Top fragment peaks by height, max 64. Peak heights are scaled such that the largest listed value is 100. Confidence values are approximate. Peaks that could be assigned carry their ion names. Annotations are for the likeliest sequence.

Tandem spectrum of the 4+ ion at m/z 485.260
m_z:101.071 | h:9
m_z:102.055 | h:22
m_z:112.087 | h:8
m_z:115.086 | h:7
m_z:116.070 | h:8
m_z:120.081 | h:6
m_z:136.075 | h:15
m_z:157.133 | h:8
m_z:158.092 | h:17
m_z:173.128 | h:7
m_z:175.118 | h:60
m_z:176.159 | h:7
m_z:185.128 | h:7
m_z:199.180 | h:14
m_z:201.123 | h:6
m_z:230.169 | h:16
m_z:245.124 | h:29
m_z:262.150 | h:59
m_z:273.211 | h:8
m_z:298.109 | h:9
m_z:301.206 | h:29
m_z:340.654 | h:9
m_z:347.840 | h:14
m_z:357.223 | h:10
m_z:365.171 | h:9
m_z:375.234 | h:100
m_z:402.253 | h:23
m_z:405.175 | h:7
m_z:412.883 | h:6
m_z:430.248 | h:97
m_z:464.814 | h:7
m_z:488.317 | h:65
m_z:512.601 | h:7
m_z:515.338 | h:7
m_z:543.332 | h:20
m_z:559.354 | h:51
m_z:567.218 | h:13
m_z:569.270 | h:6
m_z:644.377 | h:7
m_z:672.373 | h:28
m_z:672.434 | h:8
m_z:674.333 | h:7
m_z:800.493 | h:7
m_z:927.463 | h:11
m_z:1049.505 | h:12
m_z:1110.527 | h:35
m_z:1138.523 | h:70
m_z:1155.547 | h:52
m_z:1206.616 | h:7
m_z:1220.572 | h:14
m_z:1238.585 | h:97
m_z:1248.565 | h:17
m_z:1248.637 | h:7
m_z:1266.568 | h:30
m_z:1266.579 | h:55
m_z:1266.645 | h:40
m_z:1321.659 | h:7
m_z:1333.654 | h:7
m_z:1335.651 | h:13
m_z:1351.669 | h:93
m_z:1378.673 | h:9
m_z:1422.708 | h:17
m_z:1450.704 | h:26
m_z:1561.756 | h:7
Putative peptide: no peptide assigned
Measured neutral mass: 1937.011 Da

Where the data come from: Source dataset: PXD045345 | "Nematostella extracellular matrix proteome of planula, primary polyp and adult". Source species: Nematostella vectensis. Conditions of this sample: material: decellularized mesoglea (extracellular matrix). The protease used was trypsin. Spectra were acquired on Q Exactive.